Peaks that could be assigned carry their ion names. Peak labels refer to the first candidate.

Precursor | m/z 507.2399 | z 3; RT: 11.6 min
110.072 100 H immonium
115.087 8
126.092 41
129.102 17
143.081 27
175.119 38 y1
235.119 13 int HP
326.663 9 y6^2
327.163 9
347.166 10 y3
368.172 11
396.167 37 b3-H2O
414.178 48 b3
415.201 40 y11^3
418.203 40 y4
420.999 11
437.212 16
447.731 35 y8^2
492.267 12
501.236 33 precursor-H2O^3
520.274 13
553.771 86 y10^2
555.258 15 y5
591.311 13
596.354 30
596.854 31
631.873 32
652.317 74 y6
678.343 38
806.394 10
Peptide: EFHPDKNPHAGDR
Probability correct: 99%
Modifications: none; Calculated monoisotopic mass: 1518.6964 Da; Share of listed intensity explained: 64%; Backbone bonds with an ion: 8 of 12; Protein match: Heat shock protein 40 (NEZAVI_LOCUS240, A0A9P0E0H2); Protein positions: 31-43; Measured neutral mass: 1518.698 Da; Order not fixed by the main ion series: E1-F2, P4-D5, K6-N7, G11-D12

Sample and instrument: Derived from Nezara viridula. Recorded for this sample: material: salivary glands; sex and stage: mature female; extract: soluble protein extract, trypsin digest. The protease here was trypsin. Instrument: Q Exactive Plus.